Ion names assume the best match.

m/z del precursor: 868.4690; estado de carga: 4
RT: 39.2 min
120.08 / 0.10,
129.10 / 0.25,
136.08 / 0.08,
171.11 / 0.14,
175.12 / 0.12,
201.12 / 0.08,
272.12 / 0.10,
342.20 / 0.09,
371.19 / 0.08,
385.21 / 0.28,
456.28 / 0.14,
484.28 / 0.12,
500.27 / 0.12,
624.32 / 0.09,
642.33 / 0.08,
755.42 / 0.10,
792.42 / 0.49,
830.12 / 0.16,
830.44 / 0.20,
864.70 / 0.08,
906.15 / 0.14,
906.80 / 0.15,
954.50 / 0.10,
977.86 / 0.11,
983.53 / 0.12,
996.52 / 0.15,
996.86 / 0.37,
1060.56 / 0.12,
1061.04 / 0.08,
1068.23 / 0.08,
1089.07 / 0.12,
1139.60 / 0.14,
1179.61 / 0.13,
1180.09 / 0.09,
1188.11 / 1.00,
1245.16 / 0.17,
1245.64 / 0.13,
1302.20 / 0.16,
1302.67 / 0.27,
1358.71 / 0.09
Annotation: y1 +R (175.12) | y16^2 (954.50) | y18^2 +PD (1060.56) | y19^2 +G (1089.07) | y20^2 +T (1139.60) | y21^2 +P (1188.11) | y21^3 (792.42) | y22^3 +I (830.12) | y24^2 +LD (1358.71) | y24^3 (906.15) | y27^3 +GTI (996.52) | b2 +IG (171.11) | b4 +VD (385.21) | b5 +V (484.28) | b8 +GTI (755.42) | b10 +LD (983.53) | y21-17^2 (1179.61) | b7-18 (624.32) | a5 (456.28) | internal-GVD (272.12) | internal-ILD (342.20) | internal-GVDV (371.19) | F immonium (120.08) | y27^3 isotope (996.86)
Top hit: IGVDVGTILDIPTGPDVSREKAESDLIETFKR (confidence 90%)
Calculated mass: 3469.8304 Da; Explained intensity: 68%; Cleavages seen: 11 of 31; Protein match: tRNA-guanine(15) transglycosylase (tgtA, Q6LZL5); Protein positions: 114-145; Organism: Methanococcus maripaludis; Stretches of unproven order: I1-G2, V3-D4, G6-I8, L9-D10, P15-D16, V17-K31

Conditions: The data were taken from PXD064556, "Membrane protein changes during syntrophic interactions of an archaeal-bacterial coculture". The study covers Nitratidesulfovibrio vulgaris str. Hildenborough and Methanococcus maripaludis S2. Recorded for this sample: treatment: monoculture; material: whole cells; medium: CCMA medium, anaerobic, 37 °C; time: stationary phase. Cleaved with trypsin. Mass spectrometer: Orbitrap Exploris 480. Fragmentation method: HCD.